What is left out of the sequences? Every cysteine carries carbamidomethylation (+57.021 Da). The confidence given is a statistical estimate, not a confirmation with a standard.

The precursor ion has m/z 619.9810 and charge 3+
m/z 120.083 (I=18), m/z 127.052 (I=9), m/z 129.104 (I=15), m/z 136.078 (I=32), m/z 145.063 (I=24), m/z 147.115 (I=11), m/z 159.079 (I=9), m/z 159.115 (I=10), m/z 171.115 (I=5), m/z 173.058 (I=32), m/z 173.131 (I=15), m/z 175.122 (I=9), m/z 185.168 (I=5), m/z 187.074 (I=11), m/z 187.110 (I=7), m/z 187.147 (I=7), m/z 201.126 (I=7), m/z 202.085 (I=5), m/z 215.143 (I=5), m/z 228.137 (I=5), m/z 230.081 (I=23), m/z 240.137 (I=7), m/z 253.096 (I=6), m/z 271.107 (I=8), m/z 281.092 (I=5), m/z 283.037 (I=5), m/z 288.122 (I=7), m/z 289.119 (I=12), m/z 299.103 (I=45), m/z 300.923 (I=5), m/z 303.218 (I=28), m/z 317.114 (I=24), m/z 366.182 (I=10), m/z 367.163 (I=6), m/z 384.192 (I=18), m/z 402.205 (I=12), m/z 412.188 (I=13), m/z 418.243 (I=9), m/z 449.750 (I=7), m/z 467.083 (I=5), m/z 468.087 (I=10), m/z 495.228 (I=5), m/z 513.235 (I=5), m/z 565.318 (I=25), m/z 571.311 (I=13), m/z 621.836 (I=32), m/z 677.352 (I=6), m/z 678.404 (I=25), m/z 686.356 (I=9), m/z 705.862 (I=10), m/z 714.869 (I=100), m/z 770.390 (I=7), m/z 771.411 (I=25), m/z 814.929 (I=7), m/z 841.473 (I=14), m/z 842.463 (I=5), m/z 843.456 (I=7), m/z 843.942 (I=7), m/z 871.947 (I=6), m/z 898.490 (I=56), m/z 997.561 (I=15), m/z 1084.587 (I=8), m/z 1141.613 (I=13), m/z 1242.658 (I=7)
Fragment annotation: Imm-F (120.083), y1-H2O (129.104), Imm-Y (136.078), a2 (145.063), y1 (147.115), internal TG (159.079), internal SV-CO (159.115), internal IG (171.115), b2 (173.058), internal SI-CO (173.131), internal GE (187.074), internal SV (187.110), internal SI (201.126), a3 (202.085), b3 (230.081), internal GET (288.122), a4 (289.119), b4-H2O (299.103), y2 (303.218), b4 (317.114), b5-H2O (412.188), y3 (418.243), y7++ (449.750), y4 (565.318), y10++ (571.311), y11++ (621.836), y12-H2O++ (677.352), y5 (678.404), y12++ (686.356), y13-H2O++ (705.862), y13++ (714.869), y14++ (771.411), y15++ (814.929), y6 (841.473), y17++ (871.947), y7 (898.490), y8 (997.561), y9 (1084.587), y10 (1141.613), y11 (1242.658)
Peptide call: N[Deamidated]GGSIGETGSVGYLFDRK (confident, 99%)
Modifications: deamidation on N1
Molecular formula: C80H124N22O29
Calculated mass: 1856.8905 Da
Precursor error: +16.5 ppm
Explained intensity: 81%
Backbone bonds with an ion: 17 of 17
Precursor neutral mass: 1856.921 Da
Residues whose order the peaks leave open: none

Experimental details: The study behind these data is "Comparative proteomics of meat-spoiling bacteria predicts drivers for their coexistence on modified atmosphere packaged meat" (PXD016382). Sample conditions: material: bacterial cells; medium: meat simulation medium; time: exponential growth phase. Digestion: trypsin. MS/MS on Q Exactive HF-X, fragmentation by HCD.